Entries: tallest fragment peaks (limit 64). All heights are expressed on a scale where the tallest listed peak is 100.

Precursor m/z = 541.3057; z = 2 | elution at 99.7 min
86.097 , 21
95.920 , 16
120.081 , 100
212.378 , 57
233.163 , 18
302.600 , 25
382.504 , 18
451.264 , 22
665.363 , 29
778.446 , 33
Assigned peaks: {"y3": 451.264, "y5": 665.363, "y6": 778.446, "imm L/I": 86.097, "imm F": 120.081}
Top hit: VGFLVDYLR
Confidence: 0.90
PTMs: none; Theoretical neutral mass: 1080.5968 Da; Backbone bonds with an ion: 3 of 8; Precursor neutral mass: 1080.597 Da; Stretches of unproven order: V1-F3, V5-D6, Y7-R9

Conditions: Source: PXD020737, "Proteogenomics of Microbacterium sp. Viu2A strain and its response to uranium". The material is from Microbacterium sp. Experimental condition: strain: Viu2A. Protein digestion was performed with trypsin. Recorded on Q Exactive HF.